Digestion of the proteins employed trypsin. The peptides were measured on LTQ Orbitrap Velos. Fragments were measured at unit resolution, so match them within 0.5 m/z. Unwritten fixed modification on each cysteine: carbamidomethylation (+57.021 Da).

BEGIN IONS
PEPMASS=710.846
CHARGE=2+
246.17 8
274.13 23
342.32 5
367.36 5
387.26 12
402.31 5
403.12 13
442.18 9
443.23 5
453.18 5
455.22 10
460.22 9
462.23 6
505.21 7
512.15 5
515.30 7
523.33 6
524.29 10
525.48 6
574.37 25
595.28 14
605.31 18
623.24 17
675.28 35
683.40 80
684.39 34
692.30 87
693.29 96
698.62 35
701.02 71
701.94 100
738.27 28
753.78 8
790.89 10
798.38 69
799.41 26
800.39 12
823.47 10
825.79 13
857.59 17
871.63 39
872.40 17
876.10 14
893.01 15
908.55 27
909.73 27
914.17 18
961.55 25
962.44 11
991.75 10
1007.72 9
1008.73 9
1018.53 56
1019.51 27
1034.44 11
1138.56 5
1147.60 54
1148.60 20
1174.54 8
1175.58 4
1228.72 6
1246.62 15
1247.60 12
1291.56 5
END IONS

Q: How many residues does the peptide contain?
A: It has 12 residues.

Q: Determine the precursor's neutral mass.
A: The calculation (m/z − 1.00728) × 2 returns 1419.677 Da.

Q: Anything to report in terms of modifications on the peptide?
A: No modifications to list.

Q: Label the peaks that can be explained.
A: 246.17 = a2, 274.13 = b2 or y2, 342.32 = y6^2+, 387.26 = y3, 403.12 = b3, 442.18 = b4-H2O, 460.22 = b4, 515.30 = y4, 574.37 = y10^2+, 595.28 = a5, 605.31 = b5-H2O, 623.24 = b5, 683.40 = y6, 684.39 = y6 13C, 701.94 = parent-H2O^2+, 738.27 = b6, 798.38 = y7, 799.41 = y7 13C, 961.55 = y8, 962.44 = y8 13C, 1018.53 = y9, 1019.51 = y9 13C, 1034.44 = b9, 1147.60 = y10, 1148.60 = y10 13C, 1246.62 = b11, 1247.60 = b11 13C

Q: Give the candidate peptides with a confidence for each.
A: SWEGYDPAQLVR - confident